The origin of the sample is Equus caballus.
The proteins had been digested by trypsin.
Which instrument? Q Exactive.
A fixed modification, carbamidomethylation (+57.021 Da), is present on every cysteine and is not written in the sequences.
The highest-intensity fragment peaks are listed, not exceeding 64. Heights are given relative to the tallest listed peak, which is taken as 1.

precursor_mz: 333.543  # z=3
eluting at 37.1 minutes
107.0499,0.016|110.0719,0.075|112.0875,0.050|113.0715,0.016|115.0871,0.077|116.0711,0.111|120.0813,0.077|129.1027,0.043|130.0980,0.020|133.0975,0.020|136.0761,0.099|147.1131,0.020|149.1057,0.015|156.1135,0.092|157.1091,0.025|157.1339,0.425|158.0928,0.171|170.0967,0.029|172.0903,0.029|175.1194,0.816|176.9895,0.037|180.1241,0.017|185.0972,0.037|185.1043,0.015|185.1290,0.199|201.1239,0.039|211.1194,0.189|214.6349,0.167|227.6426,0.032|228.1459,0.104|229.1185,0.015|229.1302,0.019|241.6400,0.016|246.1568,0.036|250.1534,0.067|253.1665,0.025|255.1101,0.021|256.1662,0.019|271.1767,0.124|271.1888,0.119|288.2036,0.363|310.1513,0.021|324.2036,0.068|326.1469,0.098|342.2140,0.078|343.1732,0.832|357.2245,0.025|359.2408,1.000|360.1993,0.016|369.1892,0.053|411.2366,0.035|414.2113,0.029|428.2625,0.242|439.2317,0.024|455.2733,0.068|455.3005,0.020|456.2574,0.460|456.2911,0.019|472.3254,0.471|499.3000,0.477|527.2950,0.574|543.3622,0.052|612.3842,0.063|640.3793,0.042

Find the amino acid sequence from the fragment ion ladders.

The 3+ precursor at m/z 333.543 corresponds to a neutral mass of 997.607 Da.

y series, C-terminal end first, starting from the mass of water plus a proton (19.018):
y1 175.1194: +156.1016 = R
y2 288.2036: +113.0842 = L/I
y3 359.2408: +71.0372 = A
y4 472.3254: +113.0846 = L/I
y5 543.3622: +71.0368 = A
What remains between the final y ion and the whole peptide (MH+)? 455.25 = a stretch that the mass alone does not identify

Here is the b series, read from the N-terminus and starting from a proton (1.007):
b2 228.1459: +227.1386 = a gap (could be A + R, or L/I + N, or Q + V, in either order)
b3 343.1732: +115.0273 = D
b4 456.2574: +113.0842 = L/I
b5 527.2950: +71.0376 = A
b6 640.3793: +113.0843 = L/I
From the last b ion to the whole peptide (MH+, less water): 340.22 = a stretch that the mass alone does not identify

So far the sequence reads (227.1386 Da)DLALALR, with masses in place of the unread parts. Any L could be I.

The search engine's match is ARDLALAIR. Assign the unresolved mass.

The gap of 227.1386 is AR, calculated 227.138.
The whole peptide comes to 997.603 Da, against 997.607 measured.

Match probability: 0.99
Assigned peaks: 112.0875 imm(R-NH3) | 157.1091 y1-H2O | 157.1339 int. LA-CO | 158.0928 y1-NH3 | 172.0903 b3++ | 175.1194 y1 | 180.1241 y3++ | 185.1290 int. LA | 201.1239 int. DL-CO | 211.1194 b2-NH3 | 228.1459 b2 | 229.1185 int. DL | 256.1662 int. ALA | 271.1767 y2-NH3 | 288.2036 y2 | 326.1469 b3-NH3 | 342.2140 y3-NH3 | 343.1732 b3 | 359.2408 y3 | 428.2625 a4 | 439.2317 b4-NH3 | 455.3005 y4-NH3 | 456.2574 b4 | 472.3254 y4 | 499.3000 a5 | 527.2950 b5 | 543.3622 y5 | 612.3842 a6 | 640.3793 b6